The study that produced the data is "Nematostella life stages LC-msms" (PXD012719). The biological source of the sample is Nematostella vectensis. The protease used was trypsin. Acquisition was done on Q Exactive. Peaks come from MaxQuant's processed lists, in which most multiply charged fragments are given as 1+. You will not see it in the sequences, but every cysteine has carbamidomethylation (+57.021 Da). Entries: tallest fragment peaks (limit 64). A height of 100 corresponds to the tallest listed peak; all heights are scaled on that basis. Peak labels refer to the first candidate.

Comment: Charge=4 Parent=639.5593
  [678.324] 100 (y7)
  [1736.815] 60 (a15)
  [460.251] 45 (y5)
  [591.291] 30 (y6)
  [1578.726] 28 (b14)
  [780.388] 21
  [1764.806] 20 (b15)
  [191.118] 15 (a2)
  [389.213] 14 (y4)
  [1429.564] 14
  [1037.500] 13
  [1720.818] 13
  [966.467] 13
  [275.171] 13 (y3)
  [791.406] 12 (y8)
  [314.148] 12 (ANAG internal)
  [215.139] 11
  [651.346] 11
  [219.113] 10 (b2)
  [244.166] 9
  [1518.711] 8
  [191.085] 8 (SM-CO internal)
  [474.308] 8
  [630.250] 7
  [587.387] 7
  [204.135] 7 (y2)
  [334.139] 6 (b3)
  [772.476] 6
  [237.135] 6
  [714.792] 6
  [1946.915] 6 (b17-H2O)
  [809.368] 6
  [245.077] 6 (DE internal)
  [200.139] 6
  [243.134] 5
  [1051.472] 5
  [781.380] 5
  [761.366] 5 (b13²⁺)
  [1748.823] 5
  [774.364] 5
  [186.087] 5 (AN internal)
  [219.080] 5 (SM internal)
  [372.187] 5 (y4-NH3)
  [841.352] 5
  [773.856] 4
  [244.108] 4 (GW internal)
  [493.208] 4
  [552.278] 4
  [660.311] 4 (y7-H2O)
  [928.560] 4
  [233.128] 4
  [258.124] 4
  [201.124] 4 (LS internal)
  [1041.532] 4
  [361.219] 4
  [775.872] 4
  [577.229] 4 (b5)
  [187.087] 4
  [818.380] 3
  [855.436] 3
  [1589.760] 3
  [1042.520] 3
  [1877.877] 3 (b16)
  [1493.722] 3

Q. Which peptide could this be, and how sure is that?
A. FADENFKLQHYGAGWLSMANAGK [very strong]

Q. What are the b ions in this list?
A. b2, b3, b5, b13, b14, b15 and b16.